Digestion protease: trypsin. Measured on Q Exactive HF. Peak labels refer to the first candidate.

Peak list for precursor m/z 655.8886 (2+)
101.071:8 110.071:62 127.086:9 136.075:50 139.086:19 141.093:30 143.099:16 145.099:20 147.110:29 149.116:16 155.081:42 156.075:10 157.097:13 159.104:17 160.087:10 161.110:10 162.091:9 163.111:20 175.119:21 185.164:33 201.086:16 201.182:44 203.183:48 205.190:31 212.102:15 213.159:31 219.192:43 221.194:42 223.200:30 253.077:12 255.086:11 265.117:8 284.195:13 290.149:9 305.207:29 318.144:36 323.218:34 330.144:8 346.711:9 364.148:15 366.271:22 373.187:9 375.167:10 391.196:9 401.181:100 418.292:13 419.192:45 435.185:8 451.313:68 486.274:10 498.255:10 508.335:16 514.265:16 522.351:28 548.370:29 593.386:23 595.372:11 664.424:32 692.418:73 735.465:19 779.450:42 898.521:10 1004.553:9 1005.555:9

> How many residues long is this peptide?
10 residues.

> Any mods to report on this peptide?
Yes, modified as follows: an iTRAQ 8-plex tag on K10.

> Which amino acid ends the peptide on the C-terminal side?
Lysine, i.e. K.

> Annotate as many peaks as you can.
{"y(1)": 451.313, "y(2)": 522.351, "y(3)": 593.386, "y(4)": 664.424, "y(5)": 735.465, "y(6)": 898.521, "b(2)": 213.159, "b(3)": 284.195, "a(2)": 185.164, "immonium Y": 136.075, "cleaved tag": 305.207}

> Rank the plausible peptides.
1) VIAEYAAAAK[iTRAQ8plex] (confidence 99%)

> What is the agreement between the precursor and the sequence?
m/z (calc) = 655.8847; error = +5.9 ppm.

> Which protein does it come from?
Putative vanin-like protein 1 (C7M84_010295, A0A3R7Q8P6), residues 80 to 89.

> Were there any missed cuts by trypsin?
Count: 0.

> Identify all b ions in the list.
b2 and b3.